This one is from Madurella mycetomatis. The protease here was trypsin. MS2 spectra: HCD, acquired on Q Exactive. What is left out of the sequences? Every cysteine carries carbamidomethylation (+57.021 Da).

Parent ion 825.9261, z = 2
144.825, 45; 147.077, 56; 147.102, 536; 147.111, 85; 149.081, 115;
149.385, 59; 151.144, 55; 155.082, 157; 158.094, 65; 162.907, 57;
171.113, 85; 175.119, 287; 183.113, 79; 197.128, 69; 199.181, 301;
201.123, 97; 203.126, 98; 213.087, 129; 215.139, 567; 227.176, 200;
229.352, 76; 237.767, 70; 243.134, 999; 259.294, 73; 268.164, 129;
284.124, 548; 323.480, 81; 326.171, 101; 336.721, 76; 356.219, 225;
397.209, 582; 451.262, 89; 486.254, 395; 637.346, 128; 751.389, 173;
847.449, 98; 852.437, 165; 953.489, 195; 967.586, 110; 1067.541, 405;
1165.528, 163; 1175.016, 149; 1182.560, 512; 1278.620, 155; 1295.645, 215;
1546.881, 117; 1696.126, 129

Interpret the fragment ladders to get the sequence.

The 2+ precursor ion, m/z 825.9261, has neutral mass 1649.838 Da.

y series, C-terminal residue first, counted from water plus a proton (19.018):
y1 175.119: +156.101 = R
y3 451.262: +276.143 = a gap that could be L/I + Y
y4 637.346: +186.084 = W
y5 751.389: +114.043 = N
y6 852.437: +101.048 = T
y7 953.489: +101.052 = T
y8 1067.541: +114.052 = N
y9 1182.560: +115.019 = D
y10 1295.645: +113.085 = L/I
Mass difference, last y ion to MH+: 355.20 = unidentified residues

Reading from the N-terminal end, the b series starts at a proton (1.007):
b2 243.134: +242.127 = a gap that could be E + L/I, or K + N
b3 356.219: +113.085 = L/I

What the steps support is [242.127 Da]LLDNTTNW[276.143 Da]R; they leave the rest open. L is written for L/I.

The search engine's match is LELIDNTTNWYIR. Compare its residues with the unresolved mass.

LE weighs 242.127, for the gap of 242.127.
YI weighs 276.147, for the gap of 276.143.
Whole peptide: calculated 1649.841 Da, measured 1649.838.

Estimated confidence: near certain
Identified fragments:
* 158.094 = y1-NH3+
* 175.119 = y1+
* 199.181 = internal LI-CO
* 215.139 = a2+
* 227.176 = internal LI
* 243.134 = b2+
* 356.219 = b3+
* 451.262 = y3+
* 637.346 = y4+
* 751.389 = y5+
* 852.437 = y6+
* 953.489 = y7+
* 1067.541 = y8+
* 1165.528 = y9-NH3+
* 1182.560 = y9+
* 1278.620 = y10-NH3+
* 1295.645 = y10+